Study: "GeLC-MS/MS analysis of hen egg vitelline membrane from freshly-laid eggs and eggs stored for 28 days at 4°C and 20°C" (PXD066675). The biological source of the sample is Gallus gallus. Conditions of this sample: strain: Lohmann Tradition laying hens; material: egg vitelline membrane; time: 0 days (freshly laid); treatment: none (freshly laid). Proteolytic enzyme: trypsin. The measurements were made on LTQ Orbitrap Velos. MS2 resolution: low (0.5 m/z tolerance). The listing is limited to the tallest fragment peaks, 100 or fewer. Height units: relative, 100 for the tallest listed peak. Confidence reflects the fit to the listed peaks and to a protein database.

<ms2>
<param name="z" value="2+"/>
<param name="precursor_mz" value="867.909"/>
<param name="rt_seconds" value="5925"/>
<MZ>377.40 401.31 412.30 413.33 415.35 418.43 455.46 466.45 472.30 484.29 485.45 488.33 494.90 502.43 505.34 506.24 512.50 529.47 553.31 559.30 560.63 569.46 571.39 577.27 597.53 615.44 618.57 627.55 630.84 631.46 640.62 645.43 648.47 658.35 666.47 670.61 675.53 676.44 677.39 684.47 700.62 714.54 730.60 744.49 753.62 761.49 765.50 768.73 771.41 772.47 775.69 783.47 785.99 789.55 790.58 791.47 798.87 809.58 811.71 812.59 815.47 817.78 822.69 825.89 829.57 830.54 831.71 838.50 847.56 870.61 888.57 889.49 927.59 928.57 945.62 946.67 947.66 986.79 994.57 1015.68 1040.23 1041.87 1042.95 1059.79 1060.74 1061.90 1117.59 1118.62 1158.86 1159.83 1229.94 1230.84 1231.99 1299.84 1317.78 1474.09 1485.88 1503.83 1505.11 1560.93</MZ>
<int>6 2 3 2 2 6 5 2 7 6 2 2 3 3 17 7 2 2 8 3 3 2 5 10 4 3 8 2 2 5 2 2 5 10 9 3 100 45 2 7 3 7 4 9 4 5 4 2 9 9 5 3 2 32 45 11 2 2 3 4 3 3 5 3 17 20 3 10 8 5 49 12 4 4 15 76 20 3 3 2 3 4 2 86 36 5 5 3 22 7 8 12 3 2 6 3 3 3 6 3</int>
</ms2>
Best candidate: C(pam)SDEAVLVGDGLSWGR (0.70)
Measured neutral mass: 1733.803 Da
Annotated peaks: 377.40 -> b3 | 418.43 -> y3 | 505.34 -> y4 | 559.30 -> b5-18 | 577.27 -> b5 | 618.57 -> y5 | 648.47 -> a6 | 658.35 -> b6-18 | 675.53 -> y6 | 761.49 -> a7 | 771.41 -> b7-18 | 789.55 -> b7 | 790.58 -> y7 | 791.47 -> y7 iso1 | 829.57 -> y8-18 | 830.54 -> y8-17 | 831.71 -> y8-17 iso1 | 847.56 -> y8 | 870.61 -> b8-18 | 888.57 -> b8 | 889.49 -> b8 iso1 | 927.59 -> b9-18 | 945.62 -> b9 | 946.67 -> y9 | 947.66 -> y9 iso1 | 1059.79 -> y10 | 1117.59 -> b11 | 1118.62 -> b11 iso1 | 1158.86 -> y11 | 1159.83 -> y11 iso1 | 1229.94 -> y12 | 1230.84 -> b12 | 1231.99 -> b12 iso1 | 1299.84 -> b13-18 | 1317.78 -> b13 | 1485.88 -> b14-18 | 1503.83 -> b14